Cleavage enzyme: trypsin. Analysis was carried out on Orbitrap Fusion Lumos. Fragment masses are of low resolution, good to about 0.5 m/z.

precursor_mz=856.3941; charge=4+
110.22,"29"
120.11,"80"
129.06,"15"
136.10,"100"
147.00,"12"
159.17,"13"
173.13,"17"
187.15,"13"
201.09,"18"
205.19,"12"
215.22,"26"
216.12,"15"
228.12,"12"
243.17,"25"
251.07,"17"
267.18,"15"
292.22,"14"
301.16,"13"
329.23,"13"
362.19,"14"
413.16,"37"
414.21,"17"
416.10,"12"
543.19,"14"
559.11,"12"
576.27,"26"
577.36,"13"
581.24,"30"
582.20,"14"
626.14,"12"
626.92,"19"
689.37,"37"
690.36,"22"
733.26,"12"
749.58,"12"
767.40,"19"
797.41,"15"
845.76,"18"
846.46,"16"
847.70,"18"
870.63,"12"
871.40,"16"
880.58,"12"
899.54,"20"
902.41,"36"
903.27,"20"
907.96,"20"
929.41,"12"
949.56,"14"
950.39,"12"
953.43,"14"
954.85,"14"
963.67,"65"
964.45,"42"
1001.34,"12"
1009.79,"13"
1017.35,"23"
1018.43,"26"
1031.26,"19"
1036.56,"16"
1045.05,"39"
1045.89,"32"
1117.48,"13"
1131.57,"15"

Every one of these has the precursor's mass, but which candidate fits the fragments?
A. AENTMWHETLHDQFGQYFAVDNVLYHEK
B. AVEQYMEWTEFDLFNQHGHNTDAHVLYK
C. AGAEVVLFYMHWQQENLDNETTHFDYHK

A = AENTMWHETLHDQFGQYFAVDNVLYHEK. Ion types: b and y; matched: 21 for A, 3 for B and 8 for C.

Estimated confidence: 0.99
Interpreted peaks: imm(F) at 120.11, y1-H2O at 129.06, imm(Y) at 136.10, y1 at 147.00, imm(W) at 159.17, a2 at 173.13, b2 at 201.09, y3 at 413.16, b4 at 416.10, y4 at 576.27, y4 M+1 at 577.36, y5 at 689.37, y5 M+1 at 690.36, b6 at 733.26, y12^2 at 749.58, b13^2 at 797.41, b15^2 at 899.54, y7 at 902.41, y7 M+1 at 903.27, b16^2 at 963.67, y8 at 1017.35, b17^2 at 1045.05